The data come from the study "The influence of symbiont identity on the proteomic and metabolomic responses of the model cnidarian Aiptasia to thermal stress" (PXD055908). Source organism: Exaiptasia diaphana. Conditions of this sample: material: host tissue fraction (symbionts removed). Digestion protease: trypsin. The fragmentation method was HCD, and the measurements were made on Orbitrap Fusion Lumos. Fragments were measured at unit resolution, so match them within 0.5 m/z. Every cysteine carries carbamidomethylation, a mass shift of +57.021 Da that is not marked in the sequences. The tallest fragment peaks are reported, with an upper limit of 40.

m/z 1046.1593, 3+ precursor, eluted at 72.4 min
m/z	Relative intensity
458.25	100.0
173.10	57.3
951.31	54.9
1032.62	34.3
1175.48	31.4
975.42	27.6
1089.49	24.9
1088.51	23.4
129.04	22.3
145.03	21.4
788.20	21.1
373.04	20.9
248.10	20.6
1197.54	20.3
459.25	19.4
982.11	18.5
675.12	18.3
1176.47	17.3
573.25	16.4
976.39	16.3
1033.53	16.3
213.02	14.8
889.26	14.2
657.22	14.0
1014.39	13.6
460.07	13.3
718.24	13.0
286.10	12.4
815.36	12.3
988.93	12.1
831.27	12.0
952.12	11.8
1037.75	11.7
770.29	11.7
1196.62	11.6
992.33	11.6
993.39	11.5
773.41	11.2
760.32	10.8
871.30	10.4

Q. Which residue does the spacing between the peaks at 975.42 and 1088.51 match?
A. The separation is 113.09, consistent with leucine or isoleucine (L/I) at residue mass 113.08.

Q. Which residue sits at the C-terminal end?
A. It is lysine (K).

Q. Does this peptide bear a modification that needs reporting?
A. Negative.

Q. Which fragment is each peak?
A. 129.04 y1-H2O, 145.03 a2, 173.10 b2, 248.10 y2, 286.10 b3, 458.25 y4, 459.25 y4 isotope, 573.25 y5, 773.41 y13++, 815.36 y7, 831.27 y14++, 951.31 y25+++, 975.42 y8, 976.39 y8 isotope, 982.11 y17++, 988.93 y26+++, 1032.62 y18++, 1088.51 y9, 1089.49 y19++, 1175.48 y10, 1176.47 y10 isotope, 1196.62 y21++

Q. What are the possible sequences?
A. {"TAIPDCSSQLTCAADQELSLCNKDPLTK": 0.99}